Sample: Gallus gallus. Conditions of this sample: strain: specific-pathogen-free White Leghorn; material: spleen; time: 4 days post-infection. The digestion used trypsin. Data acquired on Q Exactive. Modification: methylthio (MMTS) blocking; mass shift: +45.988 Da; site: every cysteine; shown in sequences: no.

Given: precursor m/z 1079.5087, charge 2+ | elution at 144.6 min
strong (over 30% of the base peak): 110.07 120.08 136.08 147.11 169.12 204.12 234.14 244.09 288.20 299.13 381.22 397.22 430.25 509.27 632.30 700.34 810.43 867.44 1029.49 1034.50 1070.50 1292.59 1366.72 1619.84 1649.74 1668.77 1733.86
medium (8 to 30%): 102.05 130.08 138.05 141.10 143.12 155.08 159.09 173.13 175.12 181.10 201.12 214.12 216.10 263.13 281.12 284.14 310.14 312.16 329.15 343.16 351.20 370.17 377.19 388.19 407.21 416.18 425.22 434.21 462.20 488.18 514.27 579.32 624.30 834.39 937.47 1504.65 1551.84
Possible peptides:
* RIDFSGNMIEEIEDGAFSK (confidence 90%)
Error: -0.9 ppm
Backbone bonds with an ion: 7 of 18
From protein: Mimecan (OGN, Q9W6H0)
Location: 143-161
Organism: Gallus gallus
Neutral mass: 2157.003 Da
Interpreted peaks:
* 147.11 = y(1)
* 234.14 = y(2)
* 381.22 = y(3)
* 509.27 = y(5)
* 624.30 = y(6)
* 1034.50 = b(9)
* 1292.59 = b(11)
* 1649.74 = b(14)
* 1070.50 = p-18(2+)
* 244.09 = int DGA
* 102.05 = immonium E